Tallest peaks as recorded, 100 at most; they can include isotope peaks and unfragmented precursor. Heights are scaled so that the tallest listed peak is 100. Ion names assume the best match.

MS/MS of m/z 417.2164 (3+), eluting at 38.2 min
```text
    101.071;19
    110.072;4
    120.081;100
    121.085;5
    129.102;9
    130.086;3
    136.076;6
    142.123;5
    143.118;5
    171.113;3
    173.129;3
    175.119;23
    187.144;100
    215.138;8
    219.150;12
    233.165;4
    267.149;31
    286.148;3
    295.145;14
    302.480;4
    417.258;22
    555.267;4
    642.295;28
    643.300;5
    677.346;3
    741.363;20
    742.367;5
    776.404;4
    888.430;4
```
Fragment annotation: immonium H at 110.072, immonium F at 120.081, immonium F 13C at 121.085, y1 at 175.119, a2 at 187.144, b2 at 215.138, internal FF-CO at 267.149, y2-H2O at 286.148, internal FF at 295.145, y4 at 555.267, y5 at 642.295, y5 13C at 643.300, y6 at 741.363, y6 13C at 742.367, y7 at 888.430
Rank 1: TLFFVSHNER - firm
Modified residues: none
Elemental formula: C57H84N16O16
Monoisotopic mass: 1248.6251 Da
Matched intensity: 78%
From protein: ABC transporter ATP-binding protein (NMQ05_11410, A0ACD4B2B2)
Neutral mass: 1248.627 Da
Residues whose order the peaks leave open: T1-L2, H7-E9

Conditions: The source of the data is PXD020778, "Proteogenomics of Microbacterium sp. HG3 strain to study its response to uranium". The sample derives from Microbacterium sp. Conditions of this sample: strain: HG3. The sample was digested using trypsin. Spectra were acquired on Q Exactive HF.